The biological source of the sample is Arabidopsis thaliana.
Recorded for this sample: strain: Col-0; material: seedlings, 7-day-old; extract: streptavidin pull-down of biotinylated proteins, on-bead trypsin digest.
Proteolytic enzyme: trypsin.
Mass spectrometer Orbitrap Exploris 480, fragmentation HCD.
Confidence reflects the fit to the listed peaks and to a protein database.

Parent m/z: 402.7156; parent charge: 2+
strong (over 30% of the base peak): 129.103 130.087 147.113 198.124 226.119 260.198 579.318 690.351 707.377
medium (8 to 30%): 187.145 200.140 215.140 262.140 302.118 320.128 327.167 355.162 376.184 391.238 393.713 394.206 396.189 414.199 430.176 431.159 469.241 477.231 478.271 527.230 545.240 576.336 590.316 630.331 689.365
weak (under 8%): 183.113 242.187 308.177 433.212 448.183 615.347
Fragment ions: 147.113 -> y1 | 260.198 -> y2 | 391.238 -> y3 | 478.271 -> y4 | 579.318 -> y5 | 707.377 -> y6 | 226.119 -> b2 | 327.167 -> b3 | 414.199 -> b4 | 545.240 -> b5 | 129.103 -> y1-H2O | 130.087 -> y1-NH3 | 242.187 -> y2-H2O | 689.365 -> y6-H2O | 690.351 -> y6-NH3 | 396.189 -> b4-H2O | 527.230 -> b5-H2O | 198.124 -> a2 | 393.713 -> parent-H2O 2+ | 394.206 -> parent-NH3 2+ | 302.118 -> int(TSM-H2O) | 320.128 -> int(TSM) | 433.212 -> int(TSML)
ID: PQTSMLK (90%)
Monoisotopic mass: 803.4211 Da | Precursor error: -5.6 ppm | Matched intensity: 78% | Cleavages seen: 6 of 6 | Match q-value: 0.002 | Residues whose order the peaks leave open: none